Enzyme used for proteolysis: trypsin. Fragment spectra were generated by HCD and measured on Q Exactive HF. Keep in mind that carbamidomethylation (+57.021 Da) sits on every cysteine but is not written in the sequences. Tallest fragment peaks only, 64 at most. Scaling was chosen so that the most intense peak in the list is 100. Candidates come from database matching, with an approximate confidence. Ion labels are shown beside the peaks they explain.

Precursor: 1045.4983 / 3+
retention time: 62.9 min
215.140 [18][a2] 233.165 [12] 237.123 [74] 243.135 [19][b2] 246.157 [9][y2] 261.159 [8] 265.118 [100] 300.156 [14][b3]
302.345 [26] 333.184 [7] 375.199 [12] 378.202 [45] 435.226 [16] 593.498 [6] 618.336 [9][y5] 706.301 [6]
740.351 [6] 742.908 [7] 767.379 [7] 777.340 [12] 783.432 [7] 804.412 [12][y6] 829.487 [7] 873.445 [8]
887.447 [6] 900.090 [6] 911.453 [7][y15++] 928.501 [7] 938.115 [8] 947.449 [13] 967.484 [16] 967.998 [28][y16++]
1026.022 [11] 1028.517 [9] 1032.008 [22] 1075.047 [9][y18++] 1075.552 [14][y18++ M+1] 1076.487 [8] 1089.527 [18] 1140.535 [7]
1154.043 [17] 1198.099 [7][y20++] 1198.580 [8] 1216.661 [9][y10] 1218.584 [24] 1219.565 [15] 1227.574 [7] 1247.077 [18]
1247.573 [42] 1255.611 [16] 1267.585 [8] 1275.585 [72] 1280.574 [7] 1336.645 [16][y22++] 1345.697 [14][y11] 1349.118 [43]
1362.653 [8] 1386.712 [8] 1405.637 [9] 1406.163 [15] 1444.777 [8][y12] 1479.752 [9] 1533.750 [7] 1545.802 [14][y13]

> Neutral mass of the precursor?
Multiplying (m/z − 1.00728) by 3 gives a neutral mass of 3133.473 Da.

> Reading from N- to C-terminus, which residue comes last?
It is arginine (R).

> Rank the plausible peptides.
LEGYYNDMVDLEFTVENGKLWMLQAR
Reliability: 90%

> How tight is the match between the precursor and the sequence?
The error is -5.0 ppm, given a calculated m/z of 1045.5036.

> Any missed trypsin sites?
1, C-terminal to K19.

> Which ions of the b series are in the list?
b2 and b3.

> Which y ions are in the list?
y2, y5, y6, y10, y11, y12, y13, y15, y16, y18, y20 and y22.